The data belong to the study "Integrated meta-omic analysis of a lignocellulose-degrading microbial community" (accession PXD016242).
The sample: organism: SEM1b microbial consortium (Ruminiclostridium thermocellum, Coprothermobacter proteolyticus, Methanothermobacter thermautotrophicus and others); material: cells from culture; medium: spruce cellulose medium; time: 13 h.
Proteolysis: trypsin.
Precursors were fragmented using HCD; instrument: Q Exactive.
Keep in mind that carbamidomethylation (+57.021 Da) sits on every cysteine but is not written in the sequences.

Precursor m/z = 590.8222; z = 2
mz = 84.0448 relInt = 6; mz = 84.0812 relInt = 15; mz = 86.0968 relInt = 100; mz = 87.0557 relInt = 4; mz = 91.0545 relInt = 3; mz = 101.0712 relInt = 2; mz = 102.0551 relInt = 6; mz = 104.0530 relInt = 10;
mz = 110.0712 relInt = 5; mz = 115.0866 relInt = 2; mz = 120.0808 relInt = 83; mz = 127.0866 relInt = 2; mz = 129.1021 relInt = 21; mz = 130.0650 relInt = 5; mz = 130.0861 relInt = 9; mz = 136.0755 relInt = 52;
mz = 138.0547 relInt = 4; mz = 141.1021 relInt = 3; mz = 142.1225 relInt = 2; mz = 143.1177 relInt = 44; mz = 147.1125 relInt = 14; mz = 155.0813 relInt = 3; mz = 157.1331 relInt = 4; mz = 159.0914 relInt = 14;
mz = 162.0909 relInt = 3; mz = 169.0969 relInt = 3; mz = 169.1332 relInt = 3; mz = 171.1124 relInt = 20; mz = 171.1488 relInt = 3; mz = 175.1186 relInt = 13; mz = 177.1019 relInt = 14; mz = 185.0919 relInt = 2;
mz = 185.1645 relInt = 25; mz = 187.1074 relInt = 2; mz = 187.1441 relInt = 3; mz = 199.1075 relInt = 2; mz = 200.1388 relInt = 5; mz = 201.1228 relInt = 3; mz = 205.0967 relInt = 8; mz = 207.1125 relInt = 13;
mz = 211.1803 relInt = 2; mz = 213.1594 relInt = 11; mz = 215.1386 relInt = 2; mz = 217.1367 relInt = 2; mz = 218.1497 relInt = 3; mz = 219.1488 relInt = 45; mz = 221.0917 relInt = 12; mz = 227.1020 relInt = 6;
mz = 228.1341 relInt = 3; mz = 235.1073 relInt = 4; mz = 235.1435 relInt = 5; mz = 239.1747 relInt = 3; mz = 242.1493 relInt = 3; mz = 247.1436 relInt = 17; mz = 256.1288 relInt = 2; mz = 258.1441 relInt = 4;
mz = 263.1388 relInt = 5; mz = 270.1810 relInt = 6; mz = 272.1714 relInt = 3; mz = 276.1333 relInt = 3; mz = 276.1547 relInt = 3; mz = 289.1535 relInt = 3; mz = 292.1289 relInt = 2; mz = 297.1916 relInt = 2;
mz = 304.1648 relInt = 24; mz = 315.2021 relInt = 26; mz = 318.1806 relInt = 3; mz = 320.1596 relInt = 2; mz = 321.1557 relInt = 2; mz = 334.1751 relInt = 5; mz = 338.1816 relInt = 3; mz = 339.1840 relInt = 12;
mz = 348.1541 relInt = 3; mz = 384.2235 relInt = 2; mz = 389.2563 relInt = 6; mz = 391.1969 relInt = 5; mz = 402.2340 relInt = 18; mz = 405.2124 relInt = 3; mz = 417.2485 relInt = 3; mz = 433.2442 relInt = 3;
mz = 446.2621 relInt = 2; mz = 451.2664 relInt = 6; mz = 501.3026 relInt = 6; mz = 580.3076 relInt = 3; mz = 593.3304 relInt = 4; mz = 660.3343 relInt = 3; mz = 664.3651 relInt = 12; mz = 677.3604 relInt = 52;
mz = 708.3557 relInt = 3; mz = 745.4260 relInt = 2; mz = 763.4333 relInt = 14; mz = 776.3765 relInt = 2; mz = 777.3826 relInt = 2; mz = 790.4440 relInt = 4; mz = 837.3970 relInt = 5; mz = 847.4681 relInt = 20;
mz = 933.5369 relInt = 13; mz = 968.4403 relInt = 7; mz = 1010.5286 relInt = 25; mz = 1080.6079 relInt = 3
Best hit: AVYGLPEIYR
Probability correct: 0.99
Modified residues: none
Calculated mass: 1179.6288 Da
Backbone bonds with an ion: 8 of 9
Taxon: Thermoclostridium stercorarium
Stretches of unproven order: A1-V2
Marked peaks: 84.0448 -> imm E-H2O | 86.0968 -> imm L/I | 102.0551 -> imm E | 136.0755 -> imm Y | 143.1177 -> a(2) | 171.1124 -> b(2) | 175.1186 -> y(1) | 320.1596 -> int. VYG | 321.1557 -> y(2)-NH3 | 334.1751 -> b(3) | 338.1816 -> y(2) | 339.1840 -> y(5)++ | 391.1969 -> b(4) | 433.2442 -> int. VYGL | 451.2664 -> y(3) | 580.3076 -> y(4) | 660.3343 -> y(5)-NH3 | 677.3604 -> y(5) | 790.4440 -> y(6) | 847.4681 -> y(7) | 1010.5286 -> y(8)